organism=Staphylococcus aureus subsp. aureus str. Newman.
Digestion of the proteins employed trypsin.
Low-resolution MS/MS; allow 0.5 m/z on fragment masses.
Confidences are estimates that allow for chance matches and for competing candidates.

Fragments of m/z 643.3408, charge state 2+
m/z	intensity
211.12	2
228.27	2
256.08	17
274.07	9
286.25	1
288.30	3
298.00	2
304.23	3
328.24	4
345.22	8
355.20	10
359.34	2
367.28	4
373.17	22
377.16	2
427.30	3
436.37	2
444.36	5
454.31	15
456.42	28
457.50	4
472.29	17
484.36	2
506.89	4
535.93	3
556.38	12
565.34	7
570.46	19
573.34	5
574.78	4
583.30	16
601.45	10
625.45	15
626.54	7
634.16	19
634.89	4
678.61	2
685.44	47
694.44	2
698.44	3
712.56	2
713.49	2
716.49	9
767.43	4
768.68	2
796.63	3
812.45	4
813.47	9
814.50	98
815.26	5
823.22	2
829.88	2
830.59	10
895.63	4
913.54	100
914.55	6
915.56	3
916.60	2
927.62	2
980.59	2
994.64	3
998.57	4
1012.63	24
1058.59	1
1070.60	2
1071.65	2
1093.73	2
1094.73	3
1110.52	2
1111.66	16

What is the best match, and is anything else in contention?
SSVVVEDNPAIR
Conf.: high

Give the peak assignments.
256.08 [b3-H2O+], 274.07 [b3+], 288.30 [y2+], 345.22 [a4+], 355.20 [b4-H2O+], 359.34 [y3+], 373.17 [b4+], 444.36 [a5+], 454.31 [b5-H2O+], 456.42 [y4+], 472.29 [b5+], 506.89 [y9++], 556.38 [y10++], 570.46 [y5+], 583.30 [b6-H2O+], 601.45 [b6+], 685.44 [y6+], 698.44 [b7-H2O+], 716.49 [b7+], 796.63 [y7-H2O+], 812.45 [b8-H2O+], 813.47 [b8-NH3+], 814.50 [y7+], 830.59 [b8+], 895.63 [y8-H2O+], 913.54 [y8+], 914.55 [y8+ M+1], 927.62 [b9+], 980.59 [b10-H2O+], 994.64 [y9-H2O+], 998.57 [b10+], 1012.63 [y9+], 1111.66 [y10+ or b11+]

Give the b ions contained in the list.
b3, b4, b5, b6, b7, b8, b9 and b10.

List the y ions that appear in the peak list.
y2, y3, y4, y5, y6, y7, y8, y9 and y10.

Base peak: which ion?
Peak at m/z 913.54, assigned y8+: the last 8 residues (VEDNPAIR), charge 1+.

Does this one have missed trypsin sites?
Count: 0.